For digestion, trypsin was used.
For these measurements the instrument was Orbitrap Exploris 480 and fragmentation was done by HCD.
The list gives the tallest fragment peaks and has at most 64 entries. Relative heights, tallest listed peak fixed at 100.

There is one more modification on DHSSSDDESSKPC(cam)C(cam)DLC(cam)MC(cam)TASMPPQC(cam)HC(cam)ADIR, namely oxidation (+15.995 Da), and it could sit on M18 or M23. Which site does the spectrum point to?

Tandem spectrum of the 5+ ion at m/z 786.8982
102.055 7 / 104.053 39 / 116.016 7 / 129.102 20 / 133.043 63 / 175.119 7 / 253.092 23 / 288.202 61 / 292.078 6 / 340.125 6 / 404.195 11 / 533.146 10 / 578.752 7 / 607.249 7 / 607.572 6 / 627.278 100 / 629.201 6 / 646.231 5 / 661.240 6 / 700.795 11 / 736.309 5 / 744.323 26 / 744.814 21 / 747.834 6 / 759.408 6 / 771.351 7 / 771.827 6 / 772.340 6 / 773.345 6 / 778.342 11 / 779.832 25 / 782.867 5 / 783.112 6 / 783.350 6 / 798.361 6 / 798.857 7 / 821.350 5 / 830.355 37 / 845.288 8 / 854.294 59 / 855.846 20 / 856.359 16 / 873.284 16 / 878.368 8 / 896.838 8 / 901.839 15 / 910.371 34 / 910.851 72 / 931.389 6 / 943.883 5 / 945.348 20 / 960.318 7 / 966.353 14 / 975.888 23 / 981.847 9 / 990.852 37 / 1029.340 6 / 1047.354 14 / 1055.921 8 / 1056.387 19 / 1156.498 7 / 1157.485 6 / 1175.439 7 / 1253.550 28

Modification site M23, peptide DHSSSDDESSKPC(cam)C(cam)DLC(cam)MC(cam)TASM(ox)PPQC(cam)HC(cam)ADIR. Compatible with y13 2+ at 779.832, y14 2+ at 830.355 and y15 2+ at 910.371: M23. Not compatible: M18.

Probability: 99%
Ion assignments: 102.06 E immonium, 104.05 M immonium, 133.04 C(cam) immonium, 175.12 y1, 253.09 b2, 288.20 y2, 292.08 int. C(cam)M, 340.13 b3, 533.15 int. PC(cam)C(cam)D, 578.75 y9 2+, 607.25 y15 3+, 627.28 y10 2+, 646.23 int. PC(cam)C(cam)DL, 700.80 y11 2+, 747.83 y13-CH4SO 2+, 771.35 y6, 779.83 y13 2+, 798.36 y14-CH4SO 2+, 798.86 y14-CH4SO 2+ iso1, 821.35 y14-H2O 2+, 830.36 y14 2+, 845.29 b15-H2O 2+, 854.29 b15 2+, 873.28 b8, 878.37 y15-CH4SO 2+, 901.84 b16-H2O 2+, 910.37 y15 2+, 931.39 y7, 960.32 b9, 975.89 y16 2+, 981.85 b17-H2O 2+, 990.85 b17 2+, 1029.34 b10-H2O, 1047.35 b10, 1156.50 y9, 1175.44 b11, 1253.55 y10